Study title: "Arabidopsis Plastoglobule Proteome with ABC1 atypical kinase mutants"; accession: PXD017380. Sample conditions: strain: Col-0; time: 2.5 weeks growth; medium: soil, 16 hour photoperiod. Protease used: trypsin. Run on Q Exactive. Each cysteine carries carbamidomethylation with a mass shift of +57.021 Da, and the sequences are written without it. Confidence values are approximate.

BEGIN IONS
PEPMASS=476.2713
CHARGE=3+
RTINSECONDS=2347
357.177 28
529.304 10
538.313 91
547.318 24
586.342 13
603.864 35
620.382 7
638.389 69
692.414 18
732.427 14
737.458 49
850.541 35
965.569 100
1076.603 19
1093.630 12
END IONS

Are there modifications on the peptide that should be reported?
No modifications to list.

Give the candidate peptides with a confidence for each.
GYLQDLVYKLSK
Probability: 0.99
Lower-ranked matches: nothing close

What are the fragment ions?
LQD internal 357.177 | y9-H2O(2+) 538.313 | y9(2+) 547.318 | y10(2+) 603.864 | y5-H2O 620.382 | y5 638.389 | y6 737.458 | y7 850.541 | y8 965.569 | y9-NH3 1076.603 | y9 1093.630

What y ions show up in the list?
y5, y6, y7, y8, y9 and y10.

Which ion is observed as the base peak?
Assignment for m/z 965.569: y8, i.e. the last 8 residues (DLVYKLSK), charge 1+.